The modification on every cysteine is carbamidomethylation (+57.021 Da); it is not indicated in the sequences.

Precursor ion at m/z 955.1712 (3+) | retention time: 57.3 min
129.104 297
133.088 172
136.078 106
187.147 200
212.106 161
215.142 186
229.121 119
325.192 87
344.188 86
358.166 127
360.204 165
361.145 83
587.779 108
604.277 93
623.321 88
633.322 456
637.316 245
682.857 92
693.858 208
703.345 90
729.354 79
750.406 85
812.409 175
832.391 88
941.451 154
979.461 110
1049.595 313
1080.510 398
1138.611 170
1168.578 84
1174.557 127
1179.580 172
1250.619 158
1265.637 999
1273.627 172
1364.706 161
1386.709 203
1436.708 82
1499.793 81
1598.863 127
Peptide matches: {"KYPGEIQGDADVLIVPNIESGNLMYK": "good, 90%"}
Modifications: none
Chemical formula: C128H203N31O41S
Intensity explained: 58%
Cleavages seen: 8 of 25
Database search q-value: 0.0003
Protein match: Phosphotransacetylase (BTBSAS_100103, A0A291BVQ7)
Peak labels: y1-H2O 129.104 | imm Y 136.078 | internal PN 212.106 | internal PNI 325.192 | b11++ 587.779 | y11++ 633.322 | b12++ 637.316 | y12++ 682.857 | b13++ 693.858 | b14++ 750.406 | y7 812.409 | y8 941.451 | y10 1168.578 | b11 1174.557 | y11 1265.637 | b12 1273.627 | y12 1364.706 | b13 1386.709 | b14 1499.793 | b15 1598.863
Apparently also in the isolation window: TLEEGQAVTFEVEDGQR (2+), giving b2 215.142 | b3 344.188 | y3 360.204 | y5 604.277 | y6 703.345 | b7 729.354 | y7 832.391 | y8 979.461 | y9 1080.510 | y10 1179.580 | y11 1250.619

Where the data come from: Sample details: material: bacterial cells; medium: meat simulation medium; time: exponential growth phase. The proteins were cleaved with trypsin. Spectra from Q Exactive HF-X, fragmentation method HCD.